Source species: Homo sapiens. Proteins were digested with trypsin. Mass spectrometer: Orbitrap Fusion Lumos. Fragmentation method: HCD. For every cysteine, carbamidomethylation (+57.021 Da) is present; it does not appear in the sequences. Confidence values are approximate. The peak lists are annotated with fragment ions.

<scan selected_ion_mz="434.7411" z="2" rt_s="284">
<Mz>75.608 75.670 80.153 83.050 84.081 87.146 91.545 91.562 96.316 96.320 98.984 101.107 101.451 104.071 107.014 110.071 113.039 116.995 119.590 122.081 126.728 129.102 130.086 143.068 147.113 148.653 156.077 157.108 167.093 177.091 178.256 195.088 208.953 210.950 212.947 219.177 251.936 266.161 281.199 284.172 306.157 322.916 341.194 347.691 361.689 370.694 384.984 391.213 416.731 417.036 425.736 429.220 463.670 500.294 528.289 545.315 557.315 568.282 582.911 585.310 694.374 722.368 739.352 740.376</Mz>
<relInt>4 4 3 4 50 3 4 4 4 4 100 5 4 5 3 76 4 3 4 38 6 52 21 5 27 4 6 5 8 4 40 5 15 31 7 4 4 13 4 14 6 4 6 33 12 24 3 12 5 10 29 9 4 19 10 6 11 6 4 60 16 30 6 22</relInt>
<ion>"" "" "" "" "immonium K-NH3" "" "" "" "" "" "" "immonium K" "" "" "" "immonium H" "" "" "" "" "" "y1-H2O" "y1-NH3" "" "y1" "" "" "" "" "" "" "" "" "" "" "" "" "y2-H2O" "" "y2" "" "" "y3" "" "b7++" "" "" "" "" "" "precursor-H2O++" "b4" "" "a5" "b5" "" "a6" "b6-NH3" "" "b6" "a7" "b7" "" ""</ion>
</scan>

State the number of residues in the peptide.
8 amino acid residues.

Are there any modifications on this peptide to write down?
None.

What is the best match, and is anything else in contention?
RGSQVGHK
ID confidence: 95%

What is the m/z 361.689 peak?
The signal at m/z 361.689 corresponds to b7++, namely the first 7 residues (RGSQVGH), charge 2+.

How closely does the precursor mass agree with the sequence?
The mass error is +0.2 ppm, as the calculated m/z is 434.7410.